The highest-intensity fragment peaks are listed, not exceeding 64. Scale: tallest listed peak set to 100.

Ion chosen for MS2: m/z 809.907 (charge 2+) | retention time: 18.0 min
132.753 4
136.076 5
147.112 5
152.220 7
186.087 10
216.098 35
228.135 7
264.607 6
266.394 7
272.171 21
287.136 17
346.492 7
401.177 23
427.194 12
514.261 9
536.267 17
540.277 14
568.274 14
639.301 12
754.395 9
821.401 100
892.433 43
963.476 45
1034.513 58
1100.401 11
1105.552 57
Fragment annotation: 147.11 = y1; 536.27 = y6; 821.40 = y9; 892.43 = y10; 963.48 = y11; 1034.51 = y12; 1105.55 = y13; 216.10 = b2; 287.14 = b3; 401.18 = b4; 514.26 = b5; 568.27 = b6-NH3; 639.30 = b7-NH3; 186.09 = int. NA; 228.14 = int. NL
Proposed peptides:
- TNANLAAAAPSTSSGASK 99%
Modifications: none | Formula: C65H111N21O27 | Theoretical neutral mass: 1617.7958 Da | Intensity explained: 81% | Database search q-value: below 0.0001 | Observed mass: 1617.799 Da

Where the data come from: The peptides come from proteins digested with trypsin. The method of fragmentation was HCD.